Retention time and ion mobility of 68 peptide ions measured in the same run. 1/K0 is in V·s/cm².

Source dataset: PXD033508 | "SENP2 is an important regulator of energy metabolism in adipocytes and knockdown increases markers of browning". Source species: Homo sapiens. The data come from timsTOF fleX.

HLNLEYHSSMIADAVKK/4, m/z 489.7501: 24.7 min, 1/K0 0.769
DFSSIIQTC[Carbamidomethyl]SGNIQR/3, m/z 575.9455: 43.2 min, 1/K0 0.840
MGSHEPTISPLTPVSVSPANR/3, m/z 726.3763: 31.9 min, 1/K0 0.870
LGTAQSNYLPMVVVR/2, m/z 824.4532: 48.1 min, 1/K0 1.032
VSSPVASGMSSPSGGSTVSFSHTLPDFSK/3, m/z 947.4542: 43.5 min, 1/K0 1.018
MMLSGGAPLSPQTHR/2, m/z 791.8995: 21.8 min, 1/K0 1.036
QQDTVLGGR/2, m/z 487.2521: 6.1 min, 1/K0 0.809
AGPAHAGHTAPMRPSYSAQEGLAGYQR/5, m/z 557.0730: 13.3 min, 1/K0 0.865
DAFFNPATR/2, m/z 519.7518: 27.7 min, 1/K0 0.825
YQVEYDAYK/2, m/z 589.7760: 18.7 min, 1/K0 0.877
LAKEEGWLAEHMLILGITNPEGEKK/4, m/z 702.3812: 58.4 min, 1/K0 0.930
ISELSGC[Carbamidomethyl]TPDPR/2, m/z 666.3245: 11.4 min, 1/K0 0.920
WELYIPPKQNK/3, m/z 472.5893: 31.4 min, 1/K0 0.846
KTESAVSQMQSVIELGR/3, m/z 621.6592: 44.1 min, 1/K0 0.798
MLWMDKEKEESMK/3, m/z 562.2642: 21.1 min, 1/K0 0.811
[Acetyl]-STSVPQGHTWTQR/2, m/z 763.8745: 14.1 min, 1/K0 0.997
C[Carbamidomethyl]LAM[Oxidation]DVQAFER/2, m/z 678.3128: 34.0 min, 1/K0 0.940
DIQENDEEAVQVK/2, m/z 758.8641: 11.3 min, 1/K0 0.986
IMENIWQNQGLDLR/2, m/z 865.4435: 52.7 min, 1/K0 1.055
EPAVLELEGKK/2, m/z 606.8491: 21.0 min, 1/K0 0.917
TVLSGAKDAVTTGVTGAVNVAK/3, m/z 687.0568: 37.9 min, 1/K0 0.986
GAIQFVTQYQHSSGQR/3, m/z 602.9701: 28.5 min, 1/K0 0.821
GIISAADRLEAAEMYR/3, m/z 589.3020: 42.0 min, 1/K0 0.864
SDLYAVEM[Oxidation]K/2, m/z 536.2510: 11.5 min, 1/K0 0.831
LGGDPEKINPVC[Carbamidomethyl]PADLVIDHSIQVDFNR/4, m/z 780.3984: 57.6 min, 1/K0 0.955
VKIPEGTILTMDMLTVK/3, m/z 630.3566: 61.3 min, 1/K0 0.812
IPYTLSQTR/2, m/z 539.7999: 18.0 min, 1/K0 0.848
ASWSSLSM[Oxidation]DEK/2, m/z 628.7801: 19.4 min, 1/K0 0.915
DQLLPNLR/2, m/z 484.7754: 34.2 min, 1/K0 0.815
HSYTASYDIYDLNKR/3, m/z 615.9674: 24.9 min, 1/K0 0.900
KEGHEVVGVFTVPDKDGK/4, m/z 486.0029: 17.5 min, 1/K0 0.811
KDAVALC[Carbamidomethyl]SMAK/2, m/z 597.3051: 9.0 min, 1/K0 0.881
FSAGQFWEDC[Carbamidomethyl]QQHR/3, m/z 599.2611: 35.3 min, 1/K0 0.787
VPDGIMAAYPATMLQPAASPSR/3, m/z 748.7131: 53.2 min, 1/K0 0.973
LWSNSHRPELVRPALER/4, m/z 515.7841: 19.8 min, 1/K0 0.841
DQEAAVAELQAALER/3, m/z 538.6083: 60.1 min, 1/K0 0.828
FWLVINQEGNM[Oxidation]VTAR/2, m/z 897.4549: 53.5 min, 1/K0 1.084
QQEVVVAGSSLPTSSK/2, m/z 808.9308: 18.3 min, 1/K0 1.011
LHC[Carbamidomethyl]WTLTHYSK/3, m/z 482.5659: 16.2 min, 1/K0 0.754
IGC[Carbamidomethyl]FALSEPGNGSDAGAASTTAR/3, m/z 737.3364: 30.5 min, 1/K0 0.990
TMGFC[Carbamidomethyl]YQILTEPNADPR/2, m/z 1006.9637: 51.3 min, 1/K0 1.146
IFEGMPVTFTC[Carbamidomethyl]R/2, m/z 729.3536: 47.8 min, 1/K0 0.958
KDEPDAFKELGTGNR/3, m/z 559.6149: 15.3 min, 1/K0 0.815
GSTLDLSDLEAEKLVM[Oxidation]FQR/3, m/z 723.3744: 55.6 min, 1/K0 0.953
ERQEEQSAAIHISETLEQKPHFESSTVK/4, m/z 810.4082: 29.8 min, 1/K0 0.950
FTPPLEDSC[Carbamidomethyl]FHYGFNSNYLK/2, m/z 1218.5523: 52.5 min, 1/K0 1.255
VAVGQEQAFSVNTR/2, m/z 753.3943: 21.6 min, 1/K0 0.977
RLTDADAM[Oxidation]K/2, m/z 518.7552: 4.0 min, 1/K0 0.809
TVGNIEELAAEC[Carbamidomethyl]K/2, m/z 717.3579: 31.7 min, 1/K0 0.955
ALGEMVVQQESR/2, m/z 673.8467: 21.1 min, 1/K0 0.927
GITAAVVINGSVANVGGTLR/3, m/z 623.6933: 49.2 min, 1/K0 0.909
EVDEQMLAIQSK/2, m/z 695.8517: 26.1 min, 1/K0 0.940
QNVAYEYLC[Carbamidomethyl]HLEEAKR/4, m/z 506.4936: 44.5 min, 1/K0 0.756
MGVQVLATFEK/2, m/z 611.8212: 45.5 min, 1/K0 0.898
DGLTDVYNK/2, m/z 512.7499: 15.6 min, 1/K0 0.829
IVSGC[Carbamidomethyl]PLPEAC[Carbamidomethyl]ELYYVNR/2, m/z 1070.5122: 47.4 min, 1/K0 1.170
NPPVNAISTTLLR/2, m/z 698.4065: 41.8 min, 1/K0 0.959
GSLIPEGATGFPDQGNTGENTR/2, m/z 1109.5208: 36.3 min, 1/K0 1.154
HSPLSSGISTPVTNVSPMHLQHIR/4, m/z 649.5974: 31.1 min, 1/K0 0.892
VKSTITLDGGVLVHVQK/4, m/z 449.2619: 29.9 min, 1/K0 0.786
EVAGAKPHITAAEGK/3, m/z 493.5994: 5.1 min, 1/K0 0.836
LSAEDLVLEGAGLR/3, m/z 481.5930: 59.2 min, 1/K0 0.762
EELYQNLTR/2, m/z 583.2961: 23.5 min, 1/K0 0.870
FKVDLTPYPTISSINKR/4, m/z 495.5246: 39.8 min, 1/K0 0.805
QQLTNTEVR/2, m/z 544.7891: 5.7 min, 1/K0 0.867
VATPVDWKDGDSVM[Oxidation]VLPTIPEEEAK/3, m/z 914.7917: 47.1 min, 1/K0 0.952
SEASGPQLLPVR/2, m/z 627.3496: 28.2 min, 1/K0 0.904
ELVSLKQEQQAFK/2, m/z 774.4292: 26.1 min, 1/K0 1.063